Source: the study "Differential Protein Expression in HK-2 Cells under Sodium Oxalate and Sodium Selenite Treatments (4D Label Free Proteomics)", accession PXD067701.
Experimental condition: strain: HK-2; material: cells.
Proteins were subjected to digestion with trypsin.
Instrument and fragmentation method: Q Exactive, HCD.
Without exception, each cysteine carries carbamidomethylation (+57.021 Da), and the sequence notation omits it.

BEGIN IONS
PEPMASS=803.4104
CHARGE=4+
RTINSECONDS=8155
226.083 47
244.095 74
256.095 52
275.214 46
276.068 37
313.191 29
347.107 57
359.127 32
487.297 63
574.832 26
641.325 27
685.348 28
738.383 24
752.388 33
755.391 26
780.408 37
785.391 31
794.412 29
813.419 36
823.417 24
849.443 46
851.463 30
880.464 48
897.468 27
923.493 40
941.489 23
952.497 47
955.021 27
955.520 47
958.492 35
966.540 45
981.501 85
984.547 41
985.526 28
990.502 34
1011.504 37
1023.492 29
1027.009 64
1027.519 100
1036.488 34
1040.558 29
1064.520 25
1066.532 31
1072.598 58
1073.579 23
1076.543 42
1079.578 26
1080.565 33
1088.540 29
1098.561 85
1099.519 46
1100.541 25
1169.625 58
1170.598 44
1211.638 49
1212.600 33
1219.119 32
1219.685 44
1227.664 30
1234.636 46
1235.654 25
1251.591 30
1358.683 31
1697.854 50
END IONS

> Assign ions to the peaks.
487.297,y4
738.383,y6
851.463,y7
1011.504,y8
1211.638,y10
1358.683,y11
1697.854,y14
849.443,y14++
958.492,y16++
1027.009,y17++
1076.543,y18++
1219.119,y20++
244.095,b2
359.127,b3
1100.541,b19++
226.083,b2-H2O
1027.519,y17++ isotope

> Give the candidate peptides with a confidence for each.
* NEDSQSIVWVHAFPELFLSCLNHPDKK, firm

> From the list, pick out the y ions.
y4, y6, y7, y8, y10, y11, y14, y16, y17, y18 and y20.

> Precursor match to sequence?
We calculate m/z 803.3974, so the error is +16.2 ppm.